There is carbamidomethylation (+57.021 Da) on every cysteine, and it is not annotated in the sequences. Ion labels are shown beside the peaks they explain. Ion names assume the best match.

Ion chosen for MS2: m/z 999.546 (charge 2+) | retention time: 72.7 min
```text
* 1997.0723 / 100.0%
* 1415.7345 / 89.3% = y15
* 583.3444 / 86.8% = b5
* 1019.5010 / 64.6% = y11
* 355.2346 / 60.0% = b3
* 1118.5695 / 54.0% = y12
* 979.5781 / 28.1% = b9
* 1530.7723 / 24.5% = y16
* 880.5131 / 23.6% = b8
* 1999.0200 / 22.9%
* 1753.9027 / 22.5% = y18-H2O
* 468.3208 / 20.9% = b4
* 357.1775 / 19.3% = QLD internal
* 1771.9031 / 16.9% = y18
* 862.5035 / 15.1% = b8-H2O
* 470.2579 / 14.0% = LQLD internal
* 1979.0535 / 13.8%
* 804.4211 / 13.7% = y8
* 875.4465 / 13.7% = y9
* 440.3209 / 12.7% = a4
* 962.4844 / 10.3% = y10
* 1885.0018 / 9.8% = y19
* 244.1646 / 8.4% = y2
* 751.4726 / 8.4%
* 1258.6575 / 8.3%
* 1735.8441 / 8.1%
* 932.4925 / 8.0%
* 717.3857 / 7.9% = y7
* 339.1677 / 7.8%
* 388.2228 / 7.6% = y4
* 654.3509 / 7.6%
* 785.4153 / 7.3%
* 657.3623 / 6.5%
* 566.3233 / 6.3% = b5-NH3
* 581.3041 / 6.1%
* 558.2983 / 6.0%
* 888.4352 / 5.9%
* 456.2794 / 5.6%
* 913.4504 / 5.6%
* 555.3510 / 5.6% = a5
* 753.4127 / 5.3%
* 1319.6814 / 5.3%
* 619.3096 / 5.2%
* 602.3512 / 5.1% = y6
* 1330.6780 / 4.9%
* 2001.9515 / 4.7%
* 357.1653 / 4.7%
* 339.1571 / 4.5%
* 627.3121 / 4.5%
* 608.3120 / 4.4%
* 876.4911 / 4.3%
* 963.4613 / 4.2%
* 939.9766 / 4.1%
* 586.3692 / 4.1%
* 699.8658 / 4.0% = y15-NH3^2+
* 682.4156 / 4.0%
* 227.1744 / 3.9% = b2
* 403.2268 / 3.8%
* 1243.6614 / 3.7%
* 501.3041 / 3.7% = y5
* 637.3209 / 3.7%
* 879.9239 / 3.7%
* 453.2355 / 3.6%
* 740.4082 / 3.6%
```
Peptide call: LLQLDPTVVGSASDTLGSPK
Match confidence: very high, 99%
Mods: none | Molecular formula: C87H148N22O31 | Share of listed intensity explained: 67% | Bonds covered: 15 of 19 | Residues whose order the peaks leave open: P6-V8, G17-S18, P19-K20

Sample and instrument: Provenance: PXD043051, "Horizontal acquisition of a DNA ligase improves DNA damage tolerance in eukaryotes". Sample: Adineta vaga. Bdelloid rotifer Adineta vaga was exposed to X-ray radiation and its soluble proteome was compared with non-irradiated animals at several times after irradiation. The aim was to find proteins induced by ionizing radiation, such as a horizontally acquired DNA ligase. Recorded for this sample: material: whole animal soluble protein extract. Enzyme: trypsin. Acquisition was done on timsTOF Pro.